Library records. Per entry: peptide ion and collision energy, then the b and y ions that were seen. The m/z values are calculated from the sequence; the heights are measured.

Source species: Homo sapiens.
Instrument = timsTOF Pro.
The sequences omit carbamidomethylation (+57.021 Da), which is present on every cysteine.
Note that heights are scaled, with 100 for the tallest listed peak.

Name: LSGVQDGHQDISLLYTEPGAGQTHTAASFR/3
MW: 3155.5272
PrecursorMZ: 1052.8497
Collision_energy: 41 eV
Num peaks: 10
551.294 27 y5
650.823 100 y13 2+
732.378 82 b14 2+
789.400 49 y7
1037.465 26 b10
1118.056 36 y21 2+
1150.549 26 b11
1237.581 33 b12
1300.639 27 y13
1303.628 13 b25 2+

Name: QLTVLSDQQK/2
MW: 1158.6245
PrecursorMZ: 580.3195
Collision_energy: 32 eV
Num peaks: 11
242.150 59 b2
403.230 33 y3
442.266 24 b4
518.257 33 y4
605.289 39 y5
718.373 100 y6
757.409 27 b7
817.441 38 y7
918.489 38 y8
1013.526 22 b9
1031.573 19 y9

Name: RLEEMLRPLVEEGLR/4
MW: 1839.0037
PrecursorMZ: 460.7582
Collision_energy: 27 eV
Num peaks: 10
345.224 80 y3
464.755 94 b7 2+
474.267 73 y4
513.282 87 b8 2+
569.824 100 b9 2+
603.310 77 y5
619.358 97 b10 2+
656.874 95 y11 2+
721.395 76 y12 2+
772.402 38 b6

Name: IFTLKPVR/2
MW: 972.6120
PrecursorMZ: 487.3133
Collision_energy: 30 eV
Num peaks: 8
261.160 27 b2
362.207 3 b3
371.240 23 y3
475.292 24 b4
499.335 53 y4
612.419 27 y5
713.467 100 y6
860.535 39 y7

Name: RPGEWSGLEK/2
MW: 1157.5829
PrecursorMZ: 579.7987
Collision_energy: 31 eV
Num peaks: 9
276.155 100 y2
389.239 48 y3
533.293 20 y5
626.305 53 b5
713.337 65 b6
770.358 43 b7
883.442 48 b8
1002.489 66 y9
1012.485 71 b9

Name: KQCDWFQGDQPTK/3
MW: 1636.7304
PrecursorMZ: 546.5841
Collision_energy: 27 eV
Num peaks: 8
387.193 81 y7 2+
532.218 46 b4
588.299 63 y5
645.320 83 y6
718.298 78 b5
773.379 100 y7
865.366 39 b6
920.447 19 y8

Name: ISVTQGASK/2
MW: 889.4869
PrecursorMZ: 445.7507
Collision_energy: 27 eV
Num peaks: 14
201.123 1 b2
234.145 7 y2
300.192 2 b3
305.182 4 y3
362.203 14 y4
401.239 1 b4
490.262 12 y5
529.298 1 b5
586.320 1 b6
591.310 58 y6
657.357 1 b7
690.378 47 y7
744.389 1 b8
777.410 100 y8

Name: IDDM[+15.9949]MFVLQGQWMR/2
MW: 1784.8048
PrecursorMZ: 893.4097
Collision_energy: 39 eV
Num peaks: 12
491.181 78 b4
492.239 31 y3
622.221 24 b5
677.319 49 y5
769.290 91 b6
805.377 54 y6
868.358 36 b7
918.461 100 y7
981.442 30 b8
1017.530 29 y8
1164.598 32 y9
1294.581 19 b11